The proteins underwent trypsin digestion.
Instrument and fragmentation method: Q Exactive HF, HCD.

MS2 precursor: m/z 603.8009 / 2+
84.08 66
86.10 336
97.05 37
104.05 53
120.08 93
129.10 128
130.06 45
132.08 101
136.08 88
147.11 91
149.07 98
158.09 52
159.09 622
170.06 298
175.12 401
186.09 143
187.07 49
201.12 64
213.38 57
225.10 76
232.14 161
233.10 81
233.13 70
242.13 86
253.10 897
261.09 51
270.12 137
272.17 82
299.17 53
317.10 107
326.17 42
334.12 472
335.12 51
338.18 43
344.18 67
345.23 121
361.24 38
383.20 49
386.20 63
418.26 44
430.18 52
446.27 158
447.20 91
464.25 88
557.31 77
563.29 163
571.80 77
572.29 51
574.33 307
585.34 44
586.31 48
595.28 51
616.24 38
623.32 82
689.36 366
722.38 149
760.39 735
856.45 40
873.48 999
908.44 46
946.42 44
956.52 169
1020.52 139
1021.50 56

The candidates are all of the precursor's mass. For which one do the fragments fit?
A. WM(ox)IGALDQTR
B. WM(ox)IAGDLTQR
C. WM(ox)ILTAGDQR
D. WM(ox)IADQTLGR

The answer is WM(ox)IADQTLGR, option D. The b and y ions that match come to 6 for A, 7 for B, 6 for C and 11 for D.

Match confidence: 0.99
Ions assigned:
- 86.10: imm. L/I
- 104.05: imm. M
- 158.09: y(1)-NH3
- 159.09: imm. W
- 175.12: y(1)
- 187.07: int(AD)
- 232.14: y(2)
- 270.12: b(2)-CH4SO
- 334.12: b(2)
- 345.23: y(3)
- 446.27: y(4)
- 447.20: b(3)
- 557.31: y(5)-NH3
- 571.80: parent-CH4SO++
- 574.33: y(5)
- 595.28: parent-NH3++
- 689.36: y(6)
- 760.39: y(7)
- 856.45: y(8)-NH3
- 873.48: y(8)
- 956.52: y(9)-CH4SO
- 1020.52: y(9)